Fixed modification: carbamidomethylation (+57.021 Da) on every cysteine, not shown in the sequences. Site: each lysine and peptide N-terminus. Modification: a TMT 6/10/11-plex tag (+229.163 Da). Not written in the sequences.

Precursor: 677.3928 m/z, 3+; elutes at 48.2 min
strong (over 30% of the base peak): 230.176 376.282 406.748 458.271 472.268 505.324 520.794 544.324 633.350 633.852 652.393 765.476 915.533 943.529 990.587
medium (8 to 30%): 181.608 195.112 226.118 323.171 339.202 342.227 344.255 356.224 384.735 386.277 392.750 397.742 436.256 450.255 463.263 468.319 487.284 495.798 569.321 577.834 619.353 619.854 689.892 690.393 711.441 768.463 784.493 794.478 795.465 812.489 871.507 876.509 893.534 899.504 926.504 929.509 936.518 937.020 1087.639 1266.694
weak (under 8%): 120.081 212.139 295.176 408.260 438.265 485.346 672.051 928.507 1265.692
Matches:
* RVPETMPPQLFEK (confidence 99%)
Backbone bonds with an ion: 11 of 12 | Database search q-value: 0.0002 | Taxon: Escherichia coli | Order not fixed by the main ion series: P3-E4
Interpreted peaks: 120.081: immonium F | 195.112: int(PP) | 226.118: int(PQ) | 323.171: int(PPQ) | 339.202: int(PQL) | 356.224: b4++ | 376.282: y1 | 386.277: b1 | 397.742: b5-H2O++ | 406.748: b5++ | 436.256: int(PPQL) | 438.265: y5-H2O++ | 463.263: b6-H2O++ | 468.319: b2-NH3 | 472.268: b6++ | 485.346: b2 | 487.284: y6-NH3++ | 495.798: y6++ | 505.324: y2 | 520.794: b7++ | 544.324: y7++ | 569.321: b8++ | 633.350: b9++ | 633.852: b9++ isotope | 652.393: y3 | 689.892: b10++ | 690.393: b10++ isotope | 711.441: b4 | 765.476: y4 | 784.493: a5 | 794.478: b5-H2O | 795.465: b5-NH3 | 812.489: b5 | 876.509: y5-NH3 | 893.534: y5 | 915.533: a6 | 926.504: b6-NH3 | 943.529: b6 | 990.587: y6 | 1087.639: y7 | 1265.692: b9 | 1266.694: b9 isotope

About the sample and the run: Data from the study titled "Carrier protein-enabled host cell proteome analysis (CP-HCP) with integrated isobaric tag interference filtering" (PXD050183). Sample from Escherichia coli. The sample: strain: DH5-alpha; material: cell lysate digest; medium: LB broth. The peptides result from digestion with trypsin. For these measurements the instrument was Orbitrap Fusion and fragmentation was done by HCD.